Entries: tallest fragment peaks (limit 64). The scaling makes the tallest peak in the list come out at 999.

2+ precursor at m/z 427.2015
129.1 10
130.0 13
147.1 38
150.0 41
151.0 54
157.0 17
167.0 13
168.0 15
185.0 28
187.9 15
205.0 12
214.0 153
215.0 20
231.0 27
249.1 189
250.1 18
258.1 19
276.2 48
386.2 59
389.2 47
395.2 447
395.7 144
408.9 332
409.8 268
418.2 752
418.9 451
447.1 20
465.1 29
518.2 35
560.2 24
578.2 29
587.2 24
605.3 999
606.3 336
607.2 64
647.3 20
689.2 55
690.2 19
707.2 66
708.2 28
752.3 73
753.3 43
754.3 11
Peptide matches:
- TM(ox)SEIEK (prob. 99%)
Modifications: oxidation on M2
Calculated monoisotopic mass: 852.3899 Da
Mass error: -1.7 ppm
Explained intensity: 56%
Bond coverage: 6 of 6
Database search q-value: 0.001
Source protein: General transcription and DNA repair factor IIH helicase subunit XPD/RAD3 (RAD3, P06839)
Protein's organism: Saccharomyces cerevisiae
Measured neutral mass: 852.388 Da
Order not shown by the fragments: none
Interpreted peaks:
y1	147.1
b2-H2O	231.0
b2	249.1
y2	276.2
y3	389.2
parent-H2O^2	418.2
b4-H2O	447.1
b4	465.1
y4	518.2
b5-H2O	560.2
b5	578.2
y5-H2O	587.2
y5	605.3
y5 iso1	606.3
b6-H2O	689.2
b6-H2O iso1	690.2
b6	707.2
b6 iso1	708.2
y6	752.3
y6 iso1	753.3

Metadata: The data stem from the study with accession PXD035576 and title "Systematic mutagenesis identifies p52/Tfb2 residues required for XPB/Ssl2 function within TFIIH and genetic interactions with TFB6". The biological material was derived from Saccharomyces cerevisiae. Conditions of this sample: material: Rad3-protein A immunoprecipitate (TFIIH) from whole-cell extract; medium: CSM minus leucine; extract: IgG pull-down, TEV elution, trypsin digest. The protein sample was treated with trypsin for digestion. Instrument of acquisition: Orbitrap Eclipse. Fragment m/z values are accurate only to about 0.5.